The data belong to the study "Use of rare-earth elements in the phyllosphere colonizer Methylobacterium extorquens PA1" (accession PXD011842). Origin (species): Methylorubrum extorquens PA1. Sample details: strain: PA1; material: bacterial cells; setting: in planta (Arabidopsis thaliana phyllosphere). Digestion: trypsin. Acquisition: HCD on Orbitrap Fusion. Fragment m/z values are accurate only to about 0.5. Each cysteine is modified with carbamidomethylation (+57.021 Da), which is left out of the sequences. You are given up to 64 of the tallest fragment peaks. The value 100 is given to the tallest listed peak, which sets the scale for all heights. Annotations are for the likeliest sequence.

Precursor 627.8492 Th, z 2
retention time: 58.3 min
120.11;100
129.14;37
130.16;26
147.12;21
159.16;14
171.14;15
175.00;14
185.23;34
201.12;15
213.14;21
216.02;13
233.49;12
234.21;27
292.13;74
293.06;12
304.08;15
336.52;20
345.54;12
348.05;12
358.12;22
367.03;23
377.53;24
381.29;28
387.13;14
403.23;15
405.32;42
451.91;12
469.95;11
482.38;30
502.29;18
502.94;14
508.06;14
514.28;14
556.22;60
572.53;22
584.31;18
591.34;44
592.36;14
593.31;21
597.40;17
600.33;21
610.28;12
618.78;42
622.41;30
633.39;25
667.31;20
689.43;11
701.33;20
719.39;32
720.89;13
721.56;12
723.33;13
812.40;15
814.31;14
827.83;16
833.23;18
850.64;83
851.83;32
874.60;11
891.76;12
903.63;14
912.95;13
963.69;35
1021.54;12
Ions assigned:
- immonium F, 120.11
- y(1)-H2O, 129.14
- y(1), 147.12
- y(2), 234.21
- b(3), 292.13
- y(3), 381.29
- b(4)-H2O, 387.13
- b(4), 405.32
- y(8)++, 482.38
- y(9)++, 556.22
- y(5), 591.34
- y(5) isotope, 592.36
- precursor-H2O++, 618.78
- y(6), 719.39
- y(7), 850.64
- y(7) isotope, 851.83
- b(8), 874.60
- y(8), 963.69
- b(9), 1021.54
Match: SGFIMKPLFSK
Probability correct: 0.99
PTMs: none; Matched intensity: 49%; Bonds covered: 8 of 10; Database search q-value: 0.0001; Observed mass: 1253.684 Da; Residues whose order the peaks leave open: S1-G2, P7-L8